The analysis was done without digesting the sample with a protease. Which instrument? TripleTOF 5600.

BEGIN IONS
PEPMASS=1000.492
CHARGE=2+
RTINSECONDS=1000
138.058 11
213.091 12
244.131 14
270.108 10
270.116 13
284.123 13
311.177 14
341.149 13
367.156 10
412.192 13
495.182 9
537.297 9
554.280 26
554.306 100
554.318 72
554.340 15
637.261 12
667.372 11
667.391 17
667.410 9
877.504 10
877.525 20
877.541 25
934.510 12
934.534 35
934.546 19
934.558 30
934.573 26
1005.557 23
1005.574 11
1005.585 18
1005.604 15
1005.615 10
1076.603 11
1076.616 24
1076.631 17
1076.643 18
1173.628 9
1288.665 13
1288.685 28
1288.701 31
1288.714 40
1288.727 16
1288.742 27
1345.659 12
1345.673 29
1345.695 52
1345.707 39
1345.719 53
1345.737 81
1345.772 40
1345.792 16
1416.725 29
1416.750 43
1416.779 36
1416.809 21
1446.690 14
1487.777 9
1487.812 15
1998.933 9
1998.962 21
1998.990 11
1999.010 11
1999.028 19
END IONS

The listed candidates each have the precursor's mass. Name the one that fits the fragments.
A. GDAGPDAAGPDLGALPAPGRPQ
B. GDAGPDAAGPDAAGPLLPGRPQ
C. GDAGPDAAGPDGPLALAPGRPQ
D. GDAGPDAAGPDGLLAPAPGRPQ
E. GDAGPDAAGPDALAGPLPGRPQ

GDAGPDAAGPDAAGPLLPGRPQ, listed as B.

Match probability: 99%
Fragment matches: y(2) at 244.131, y(5) at 554.306, y(6) at 667.391, y(8) at 877.525, y(9) at 934.546, y(10) at 1005.585, y(11) at 1076.616, y(13) at 1288.701, y(14) at 1345.719, y(15) at 1416.750, y(16) at 1487.812, b(17) at 1446.690, y(12)-H2O at 1173.628, b(6)-H2O at 495.182, b(8)-H2O at 637.261, int GPD at 270.108, int PDA at 284.123